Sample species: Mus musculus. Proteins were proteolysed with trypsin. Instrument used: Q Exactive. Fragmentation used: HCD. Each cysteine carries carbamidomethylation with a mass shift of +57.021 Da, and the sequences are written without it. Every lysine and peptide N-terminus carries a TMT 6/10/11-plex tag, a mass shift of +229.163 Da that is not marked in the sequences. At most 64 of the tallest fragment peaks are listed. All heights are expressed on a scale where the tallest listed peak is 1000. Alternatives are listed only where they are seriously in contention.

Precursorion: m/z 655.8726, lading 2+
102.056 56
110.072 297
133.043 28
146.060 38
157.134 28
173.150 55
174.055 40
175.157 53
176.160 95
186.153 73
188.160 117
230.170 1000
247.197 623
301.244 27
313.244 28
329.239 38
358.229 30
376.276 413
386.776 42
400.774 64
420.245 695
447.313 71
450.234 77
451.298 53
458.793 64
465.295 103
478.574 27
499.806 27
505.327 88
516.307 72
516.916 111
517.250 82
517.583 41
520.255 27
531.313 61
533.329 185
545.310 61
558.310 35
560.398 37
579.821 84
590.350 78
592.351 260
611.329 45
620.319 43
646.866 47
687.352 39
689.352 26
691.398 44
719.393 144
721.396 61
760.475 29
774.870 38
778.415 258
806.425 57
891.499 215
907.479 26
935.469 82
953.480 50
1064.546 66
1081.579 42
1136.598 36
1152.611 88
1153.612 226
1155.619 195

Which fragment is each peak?
376.276 -> y1; 592.351 -> y3; 721.396 -> y4; 778.415 -> y5; 891.499 -> y6; 420.245 -> b1; 533.329 -> b2; 590.350 -> b3; 719.393 -> b4; 806.425 -> b5; 935.469 -> b6; 691.398 -> a4; 907.479 -> a6; 646.866 -> p-H2O²⁺; 102.056 -> Imm-E; 230.170 -> whole tag

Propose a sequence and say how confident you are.
1. W[Trp->Kynurenin]LGESEK	strong